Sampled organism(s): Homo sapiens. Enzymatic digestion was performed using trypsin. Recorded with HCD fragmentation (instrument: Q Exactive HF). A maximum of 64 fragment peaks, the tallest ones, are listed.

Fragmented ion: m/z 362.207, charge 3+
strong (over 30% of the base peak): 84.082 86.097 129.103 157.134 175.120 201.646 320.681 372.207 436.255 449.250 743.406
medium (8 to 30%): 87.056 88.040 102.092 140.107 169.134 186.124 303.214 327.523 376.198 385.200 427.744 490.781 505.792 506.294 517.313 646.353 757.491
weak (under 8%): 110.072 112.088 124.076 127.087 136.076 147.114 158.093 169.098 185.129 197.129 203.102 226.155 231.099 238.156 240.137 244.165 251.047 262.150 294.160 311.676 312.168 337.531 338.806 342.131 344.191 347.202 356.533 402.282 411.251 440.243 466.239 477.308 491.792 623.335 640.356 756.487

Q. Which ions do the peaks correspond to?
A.
* 175.12 = y(1)+ +R
* 303.21 = y(2)+ +K
* 402.28 = y(3)+ +V
* 201.65 = y(3)++
* 517.31 = y(4)+ +D
* 646.35 = y(5)+ +E
* 743.41 = y(6)+ +P
* 372.21 = y(6)++
* 436.26 = y(7)++ +K
* 158.09 = y(1)-NH3+
* 427.74 = y(7)-NH3++
* 87.06 = a(1)+
* 186.12 = a(2)+
* 356.53 = prec-NH3+++
* 342.13 = internal-PED
* 84.08 = imm(K-NH3)
* 88.04 = imm(D)
* 112.09 = imm(R-NH3)

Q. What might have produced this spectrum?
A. NVKPEDVKR (almost certain)